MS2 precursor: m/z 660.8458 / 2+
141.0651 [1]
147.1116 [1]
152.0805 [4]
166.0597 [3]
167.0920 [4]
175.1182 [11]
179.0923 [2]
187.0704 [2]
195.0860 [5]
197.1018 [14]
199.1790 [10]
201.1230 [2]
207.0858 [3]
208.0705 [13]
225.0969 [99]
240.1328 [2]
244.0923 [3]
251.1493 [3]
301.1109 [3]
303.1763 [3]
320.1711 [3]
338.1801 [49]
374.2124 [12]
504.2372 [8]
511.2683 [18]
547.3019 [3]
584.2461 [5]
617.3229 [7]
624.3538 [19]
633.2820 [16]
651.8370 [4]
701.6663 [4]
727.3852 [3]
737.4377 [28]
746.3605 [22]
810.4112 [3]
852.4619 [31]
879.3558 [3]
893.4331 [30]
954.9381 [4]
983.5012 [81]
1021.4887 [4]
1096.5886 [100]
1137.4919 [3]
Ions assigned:
1096.59,y9
225.10,b2
983.50,y8
338.18,b3
852.46,y7
737.44,y6
624.35,y5
511.27,y4
197.10,a2
374.21,y3
175.12,y1
617.32,y10++
584.25,b5
651.84,precursor-H2O++
810.41,b7
320.17,b3-H2O
303.18,y2
207.09,b2-H2O
251.15,internal HL
Top candidate: SHLMDLLHAQR - confident
Calculated monoisotopic mass: 1319.6768 Da | Cleavages seen: 10 of 10 | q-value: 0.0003 | Measured neutral mass: 1319.677 Da

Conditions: The material is from Arabidopsis thaliana. Protease used: trypsin.